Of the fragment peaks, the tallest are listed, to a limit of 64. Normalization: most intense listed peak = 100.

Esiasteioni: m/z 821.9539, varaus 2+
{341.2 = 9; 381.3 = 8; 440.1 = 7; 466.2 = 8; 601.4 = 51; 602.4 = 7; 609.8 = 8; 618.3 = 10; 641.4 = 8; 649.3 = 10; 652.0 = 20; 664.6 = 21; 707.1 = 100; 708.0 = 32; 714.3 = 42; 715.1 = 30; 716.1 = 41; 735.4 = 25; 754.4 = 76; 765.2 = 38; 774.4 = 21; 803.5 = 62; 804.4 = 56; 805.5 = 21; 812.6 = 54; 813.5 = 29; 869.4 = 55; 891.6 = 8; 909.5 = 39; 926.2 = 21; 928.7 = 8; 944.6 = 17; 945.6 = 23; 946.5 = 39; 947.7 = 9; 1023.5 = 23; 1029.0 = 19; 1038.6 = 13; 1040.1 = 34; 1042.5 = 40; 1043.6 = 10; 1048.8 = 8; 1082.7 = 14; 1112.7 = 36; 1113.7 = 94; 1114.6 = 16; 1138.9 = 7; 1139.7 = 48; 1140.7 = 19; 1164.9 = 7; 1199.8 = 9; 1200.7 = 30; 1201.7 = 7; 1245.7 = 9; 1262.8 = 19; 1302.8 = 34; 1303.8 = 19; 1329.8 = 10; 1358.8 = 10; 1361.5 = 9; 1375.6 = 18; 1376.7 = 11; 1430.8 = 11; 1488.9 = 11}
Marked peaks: 381.3 -> y3 +ILK[Label:13C(6)15N(2)]; 601.4 -> y5 +GY; 946.5 -> y8 +ETD; 1082.7 -> y9 +K[Label:13C(6)15N(2)]; 1139.7 -> y10 +G; 1302.8 -> y11 +Y; 652.0 -> y11 2+; 1430.8 -> y12 +Q; 341.2 -> b3 +IVQ; 1042.5 -> b9; 1262.8 -> b11 +GY; 1375.6 -> b12 +I; 1488.9 -> b13 +L; 928.7 -> y8-H2O; 909.5 -> b8-H2O; 1245.7 -> b11-NH3; 1358.8 -> b12-NH3; 716.1 -> y12 2+ or y6; 812.6 -> parent-H2O 2+; 602.4 -> y5 isotope; 947.7 -> y8 isotope; 1043.6 -> b9 isotope; 1140.7 -> y10 isotope; 1303.8 -> y11 isotope; 1376.7 -> b12 isotope
Best hit: IVQYGK[Label:13C(6)15N(2)]ETDGYILK[Label:13C(6)15N(2)]
Probability: 0.99
Also possible: none
Precursor error: -1.0 ppm; Intensity explained: 35%; Cleavages seen: 9 of 13; Protein: FeS assembly protein SufD (sufD, A0A0H3KFA1); Species: Staphylococcus aureus; Neutral mass: 1641.893 Da; Order taken from the database: I1-V2, E7-D9, G10-Y11

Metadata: Species: Staphylococcus aureus subsp. aureus str. Newman. Recorded for this sample: strain: Newman; material: cells; medium: chemically defined medium without methionine; treatment: methionine addition after methionine deprivation; dose: 10 mM methionine. The digesting enzyme was trypsin. The fragment scans are low resolution (about ±0.5 m/z).